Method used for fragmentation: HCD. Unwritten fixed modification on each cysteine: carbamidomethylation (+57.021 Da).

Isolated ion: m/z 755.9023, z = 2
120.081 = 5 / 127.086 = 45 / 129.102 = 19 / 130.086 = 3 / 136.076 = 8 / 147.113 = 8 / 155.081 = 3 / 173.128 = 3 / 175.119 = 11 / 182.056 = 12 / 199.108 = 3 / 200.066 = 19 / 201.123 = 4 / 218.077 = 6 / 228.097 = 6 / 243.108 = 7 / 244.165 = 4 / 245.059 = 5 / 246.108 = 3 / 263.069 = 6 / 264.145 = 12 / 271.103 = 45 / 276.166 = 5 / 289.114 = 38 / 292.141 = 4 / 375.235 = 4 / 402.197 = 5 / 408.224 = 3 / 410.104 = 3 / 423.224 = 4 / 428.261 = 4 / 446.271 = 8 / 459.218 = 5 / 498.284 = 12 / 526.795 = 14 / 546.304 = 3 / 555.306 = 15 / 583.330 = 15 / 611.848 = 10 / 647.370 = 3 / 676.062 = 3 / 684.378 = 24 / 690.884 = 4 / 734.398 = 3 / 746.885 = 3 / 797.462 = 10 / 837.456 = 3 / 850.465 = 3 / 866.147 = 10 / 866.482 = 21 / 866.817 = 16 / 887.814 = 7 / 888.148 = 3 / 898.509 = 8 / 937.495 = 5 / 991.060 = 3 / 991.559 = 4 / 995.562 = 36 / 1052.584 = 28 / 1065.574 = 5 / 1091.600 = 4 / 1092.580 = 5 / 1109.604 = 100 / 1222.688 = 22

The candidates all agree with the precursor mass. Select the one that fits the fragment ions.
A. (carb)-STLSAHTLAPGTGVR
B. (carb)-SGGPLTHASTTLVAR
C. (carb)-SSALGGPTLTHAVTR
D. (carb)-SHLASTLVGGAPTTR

Which one? C, (carb)-SSALGGPTLTHAVTR.

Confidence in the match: 0.99
Peak assignments: y(1) (175.119), y(2) (276.166), y(3) (375.235), y(4) (446.271), y(5) (583.330), y(6) (684.378), y(7) (797.462), y(8) (898.509), y(9) (995.562), y(9)(2+) (498.284), y(10) (1052.584), y(10)(2+) (526.795), y(11) (1109.604), y(11)(2+) (555.306), y(12) (1222.688), y(12)(2+) (611.848), y(13)(2+) (647.370), y(14)(2+) (690.884), b(2) (218.077), b(3) (289.114), b(4) (402.197), b(5) (459.218), y(4)-H2O (428.261), y(11)-H2O (1091.600), y(11)-NH3 (1092.580), y(11)-H2O(2+) (546.304), b(2)-H2O (200.066), b(3)-H2O (271.103), internal GP-CO (127.086), internal GP (155.081), internal VT-CO (173.128), internal PT (199.108), internal VT (201.123)